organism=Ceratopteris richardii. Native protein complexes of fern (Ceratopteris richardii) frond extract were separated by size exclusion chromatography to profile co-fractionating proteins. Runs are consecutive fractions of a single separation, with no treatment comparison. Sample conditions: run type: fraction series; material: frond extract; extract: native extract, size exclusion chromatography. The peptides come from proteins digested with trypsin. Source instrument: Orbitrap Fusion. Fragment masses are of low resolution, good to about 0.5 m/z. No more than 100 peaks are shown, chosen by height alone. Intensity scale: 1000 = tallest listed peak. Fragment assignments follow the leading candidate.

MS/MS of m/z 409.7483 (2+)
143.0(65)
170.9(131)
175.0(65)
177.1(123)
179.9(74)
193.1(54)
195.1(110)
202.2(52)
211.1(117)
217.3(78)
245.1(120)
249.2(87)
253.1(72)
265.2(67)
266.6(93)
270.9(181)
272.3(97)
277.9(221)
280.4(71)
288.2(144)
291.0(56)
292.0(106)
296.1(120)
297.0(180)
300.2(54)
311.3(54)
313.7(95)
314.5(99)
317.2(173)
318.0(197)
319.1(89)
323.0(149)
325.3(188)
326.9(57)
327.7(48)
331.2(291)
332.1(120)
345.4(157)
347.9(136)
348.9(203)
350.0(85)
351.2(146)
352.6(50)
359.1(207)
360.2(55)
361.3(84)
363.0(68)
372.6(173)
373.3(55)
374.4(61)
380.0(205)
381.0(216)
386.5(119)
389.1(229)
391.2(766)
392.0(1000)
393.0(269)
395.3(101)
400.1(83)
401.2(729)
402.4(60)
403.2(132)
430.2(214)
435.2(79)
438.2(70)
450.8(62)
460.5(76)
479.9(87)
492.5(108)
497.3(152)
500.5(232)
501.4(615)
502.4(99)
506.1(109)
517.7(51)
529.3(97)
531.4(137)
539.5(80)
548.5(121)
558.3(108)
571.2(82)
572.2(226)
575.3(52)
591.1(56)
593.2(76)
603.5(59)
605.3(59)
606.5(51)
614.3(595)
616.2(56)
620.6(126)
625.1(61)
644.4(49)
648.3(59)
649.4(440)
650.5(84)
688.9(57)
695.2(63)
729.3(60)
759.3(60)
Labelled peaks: 175.0: y1 +R; 288.2: y2 +I; 359.1: y3 +A; 430.2: y4 +A; 501.4: y5 +A; 614.3: y6 +L; 318.0: b3 +GFL; 389.1: b4 +A; 644.4: b7 +AAI; 360.2: y3 isotope; 502.4: y5 isotope
Proposed peptides:
1. GFLAAAIR: 0.99
Mods: none
Backbone bonds with an ion: 6 of 7
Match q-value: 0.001
Protein's organism: Ceratopteris richardii
Precursor neutral mass: 817.482 Da
Residues whose order the peaks leave open: G1-F2